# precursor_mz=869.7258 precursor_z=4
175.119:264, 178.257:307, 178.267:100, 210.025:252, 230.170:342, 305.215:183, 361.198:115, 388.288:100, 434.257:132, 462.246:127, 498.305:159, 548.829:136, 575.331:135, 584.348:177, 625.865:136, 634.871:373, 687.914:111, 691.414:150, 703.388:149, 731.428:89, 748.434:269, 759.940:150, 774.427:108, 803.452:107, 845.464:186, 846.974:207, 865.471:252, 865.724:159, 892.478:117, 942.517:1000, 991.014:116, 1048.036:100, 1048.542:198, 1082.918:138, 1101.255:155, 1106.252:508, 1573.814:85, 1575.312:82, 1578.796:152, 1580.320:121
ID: [+304.2071]-EK[+304.2071]ETATLNC[+57.0215]QSSGSK[+304.2071]PAAQLTWR (99%)
PTMs: a TMTpro tag on the N-terminus, a TMTpro tag on K2, carbamidomethylation on C9 and a TMTpro tag on K15
Monoisotopic mass: 3474.8711 Da
Precursor error: +0.9 ppm
Backbone bonds with an ion: 20 of 22
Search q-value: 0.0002
From protein: Cell adhesion molecule 3 (Cadm3, Q99N28)
Organism: Mus musculus
Measured neutral mass: 3474.874 Da
Residues the ladder does not order: K2-E3, C9-Q10
Peaks accounted for:
175.119:264 <y1>, 178.257:307 <n/a>, 178.267:100 <n/a>, 210.025:252 <n/a>, 230.170:342 <n/a>, 305.215:183 <whole tag>, 361.198:115 <y2>, 388.288:100 <n/a>, 434.257:132 <b1>, 462.246:127 <y3>, 498.305:159 <b3(2+)>, 548.829:136 <b4(2+)>, 575.331:135 <y4>, 584.348:177 <b5(2+)>, 625.865:136 <b6-H2O(2+)>, 634.871:373 <b6(2+)>, 687.914:111 <y9(2+)>, 691.414:150 <b7(2+)>, 703.388:149 <y5>, 731.428:89 <y10(2+)>, 748.434:269 <b8(2+)>, 759.940:150 <y11(2+)>, 774.427:108 <y6>, 803.452:107 <y12(2+)>, 845.464:186 <y7>, 846.974:207 <y13(2+)>, 865.471:252 <prec-NH3(4+)>, 865.724:159 <prec-NH3(4+)+i>, 892.478:117 <b10(2+)>, 942.517:1000 <y8>, 991.014:116 <y15(2+)>, 1048.036:100 <y16(2+)>, 1048.542:198 <y16(2+)+i>, 1082.918:138 <n/a>, 1101.255:155 <b22(3+)>, 1106.252:508 <n/a>, 1573.814:85 <n/a>, 1575.312:82 <n/a>, 1578.796:152 <n/a>, 1580.320:121 <n/a>

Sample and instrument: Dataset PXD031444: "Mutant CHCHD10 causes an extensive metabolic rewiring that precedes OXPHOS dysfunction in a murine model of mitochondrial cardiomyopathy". Source species: Mus musculus. Sample details: material: heart. Proteins were cut into peptides with trypsin. Recorded with HCD fragmentation (instrument: Orbitrap Fusion Lumos).